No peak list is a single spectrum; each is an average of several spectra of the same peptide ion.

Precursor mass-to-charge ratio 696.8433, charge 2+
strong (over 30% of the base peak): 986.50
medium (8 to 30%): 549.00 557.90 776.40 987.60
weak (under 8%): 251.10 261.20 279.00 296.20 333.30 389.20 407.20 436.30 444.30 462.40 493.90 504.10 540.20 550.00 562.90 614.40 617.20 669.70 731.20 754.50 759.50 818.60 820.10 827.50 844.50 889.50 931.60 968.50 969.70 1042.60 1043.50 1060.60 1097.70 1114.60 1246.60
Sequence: DYQPINLSEWK
Match confidence: 0.99
Could also be: none
Formula: C64H93N15O20; Matched intensity: 83%; Bonds covered: 5 of 10; Protein: Homoserine dehydrogenase (hom6, O94671); Taxon: Schizosaccharomyces pombe
Ion assignments: 333.30 = y2 +WK, 776.40 = y6, 986.50 = y8 +PI, 1114.60 = y9 +Q, 557.90 = y9^2, 279.00 = b2 +DY, 407.20 = b3 +Q, 617.20 = b5 +PI, 844.50 = b7 +NL, 389.20 = b3-H2O, 827.50 = b7-NH3, 251.10 = a2, 549.00 = y9-H2O^2 or y4, 987.60 = y8+i

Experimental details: The specimen is from Schizosaccharomyces pombe. The data were collected using CID fragmentation. The fragment scans are low resolution (about ±0.5 m/z).